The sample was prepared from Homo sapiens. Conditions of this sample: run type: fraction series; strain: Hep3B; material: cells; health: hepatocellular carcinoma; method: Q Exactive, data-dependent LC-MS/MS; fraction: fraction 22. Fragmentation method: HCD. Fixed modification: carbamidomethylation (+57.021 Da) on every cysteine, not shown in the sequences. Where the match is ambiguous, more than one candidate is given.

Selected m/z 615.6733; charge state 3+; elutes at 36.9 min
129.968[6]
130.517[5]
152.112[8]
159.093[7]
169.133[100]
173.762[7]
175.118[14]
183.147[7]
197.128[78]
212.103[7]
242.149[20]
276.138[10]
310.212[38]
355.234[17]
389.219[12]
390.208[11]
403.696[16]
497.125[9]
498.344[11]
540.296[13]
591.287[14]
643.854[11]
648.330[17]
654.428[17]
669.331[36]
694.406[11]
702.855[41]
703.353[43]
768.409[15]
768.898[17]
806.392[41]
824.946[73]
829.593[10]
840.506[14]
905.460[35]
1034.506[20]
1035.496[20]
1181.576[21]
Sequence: PVLLQLFEVHEEHVR - 99%
Modifications: none
Chemical formula: C85H133N23O23
Theoretical neutral mass: 1843.9945 Da
Precursor mass error: +2.0 ppm
Explained intensity: 76%
Cleavages seen: 9 of 14
Organism: Homo sapiens
Observed mass: 1843.998 Da
Order not fixed by the main ion series: P1-V2, L4-L6, E12-V14
Assignments: y1 = 175.118; y4 = 540.296; y5 = 669.331; y6 = 806.392; y6^2 = 403.696; y7 = 905.460; y8 = 1034.506; y9 = 1181.576; y9^2 = 591.287; y12^2 = 768.409; y13^2 = 824.946; b2 = 197.128; b3 = 310.212; y11-18^2 = 702.855; y11-17^2 = 703.353; a2 = 169.133; internal LQ = 242.149; internal LLQ = 355.234; internal QLF = 389.219